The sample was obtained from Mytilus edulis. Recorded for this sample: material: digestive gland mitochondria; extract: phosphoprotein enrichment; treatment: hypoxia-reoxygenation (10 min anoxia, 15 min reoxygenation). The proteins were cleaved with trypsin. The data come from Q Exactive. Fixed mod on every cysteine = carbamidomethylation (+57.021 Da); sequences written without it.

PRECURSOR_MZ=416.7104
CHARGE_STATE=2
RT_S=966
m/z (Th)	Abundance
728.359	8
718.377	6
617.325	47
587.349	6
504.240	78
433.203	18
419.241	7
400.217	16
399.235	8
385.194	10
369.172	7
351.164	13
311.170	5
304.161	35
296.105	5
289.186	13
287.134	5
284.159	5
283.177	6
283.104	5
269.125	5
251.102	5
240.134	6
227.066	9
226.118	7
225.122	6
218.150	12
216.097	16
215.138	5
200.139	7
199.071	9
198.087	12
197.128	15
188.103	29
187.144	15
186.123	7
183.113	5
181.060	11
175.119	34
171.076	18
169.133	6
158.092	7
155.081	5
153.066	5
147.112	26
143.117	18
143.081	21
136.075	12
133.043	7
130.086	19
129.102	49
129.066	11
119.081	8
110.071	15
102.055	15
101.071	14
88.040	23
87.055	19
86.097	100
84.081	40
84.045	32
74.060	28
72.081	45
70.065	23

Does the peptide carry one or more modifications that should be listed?
No modifications to list.

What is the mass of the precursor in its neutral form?
Take the m/z, subtract 1.00728, multiply what remains by 2, and you get 831.406 Da.

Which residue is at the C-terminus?
Arginine, i.e. R.

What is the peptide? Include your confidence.
1. QSLAEER (prob. 99%)

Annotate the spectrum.
ion	m/z
y1	175.119
y2	304.161
y3	433.203
y4	504.240
y5	617.325
b2	216.097
b4	400.217
y1-NH3	158.092
y2-NH3	287.134
b2-H2O	198.087
b2-NH3	199.071
b3-H2O	311.170
a1	101.071
a2	188.103
E-H2O immonium	84.045
L/I immonium	86.097
E immonium	102.055

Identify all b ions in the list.
b2 and b4.

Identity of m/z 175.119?
m/z 175.119 is y1: the last residue (R), charge 1+.